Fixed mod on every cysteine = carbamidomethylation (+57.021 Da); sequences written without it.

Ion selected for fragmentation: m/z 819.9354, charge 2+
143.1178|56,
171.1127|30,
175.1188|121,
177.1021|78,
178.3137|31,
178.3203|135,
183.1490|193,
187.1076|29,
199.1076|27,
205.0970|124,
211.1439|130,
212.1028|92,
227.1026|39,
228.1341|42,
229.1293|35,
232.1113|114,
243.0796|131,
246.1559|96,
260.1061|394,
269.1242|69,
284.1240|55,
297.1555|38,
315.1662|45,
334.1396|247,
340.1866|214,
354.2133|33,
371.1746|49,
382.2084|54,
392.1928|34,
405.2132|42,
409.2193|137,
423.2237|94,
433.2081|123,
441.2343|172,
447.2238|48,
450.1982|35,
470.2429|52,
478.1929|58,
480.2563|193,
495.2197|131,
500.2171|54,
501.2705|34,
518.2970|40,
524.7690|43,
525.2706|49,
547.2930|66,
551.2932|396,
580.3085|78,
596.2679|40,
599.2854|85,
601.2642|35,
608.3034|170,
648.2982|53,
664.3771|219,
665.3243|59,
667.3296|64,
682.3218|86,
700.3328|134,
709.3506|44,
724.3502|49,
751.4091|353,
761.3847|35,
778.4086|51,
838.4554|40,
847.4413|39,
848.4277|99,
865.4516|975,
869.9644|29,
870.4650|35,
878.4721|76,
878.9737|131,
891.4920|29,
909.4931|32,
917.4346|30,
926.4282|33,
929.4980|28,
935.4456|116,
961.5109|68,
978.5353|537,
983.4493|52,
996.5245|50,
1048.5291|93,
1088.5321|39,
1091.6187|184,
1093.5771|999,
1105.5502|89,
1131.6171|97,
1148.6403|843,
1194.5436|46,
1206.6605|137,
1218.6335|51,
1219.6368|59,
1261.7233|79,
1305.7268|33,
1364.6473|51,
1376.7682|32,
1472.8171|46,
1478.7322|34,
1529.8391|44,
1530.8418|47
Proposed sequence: GFEVLPSAANFIFAR
Est. probability: 99%
Explained intensity: 19%; Backbone bonds with an ion: 9 of 14; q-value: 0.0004; Order not shown by the fragments: G1-F2, A9-F13
Matched peaks:
ion	m/z
y1	175.1188
y2	246.1559
y7	838.4554
y8	909.4931
y9	996.5245
y10	1093.5771
y10 2+	547.2930
y11	1206.6605
y12	1305.7268
b2	205.0970
b3	334.1396
b4	433.2081
y2-NH3	229.1293
a2	177.1021
a4	405.2132
Probably mixed in: VCPIETPEGPNIGLINSLAAYAR (3+, m/z 819.09): b2 260.1061, y3 409.2193, b4 470.2429, y4 480.2563, y5 551.2932, b5 599.2854, y6 664.3771, b6 700.3328, y7 751.4091, y8 865.4516, b8 926.4282, y9 978.5353, b9 983.4493, y10 1091.6187, y11 1148.6403, b11 1194.5436, y12 1261.7233, b13 1364.6473, y14 1472.8171, y15 1529.8391

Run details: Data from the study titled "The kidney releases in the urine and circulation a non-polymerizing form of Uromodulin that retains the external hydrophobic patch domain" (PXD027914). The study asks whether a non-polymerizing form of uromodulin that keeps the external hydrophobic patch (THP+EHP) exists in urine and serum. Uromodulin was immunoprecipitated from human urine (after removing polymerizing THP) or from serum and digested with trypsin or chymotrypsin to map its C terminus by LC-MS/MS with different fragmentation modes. Sample conditions: organism: Homo sapiens; method: Orbitrap Fusion Lumos, trypsin digest, EThcD. The sample was digested using trypsin. Fragmentation by HCD.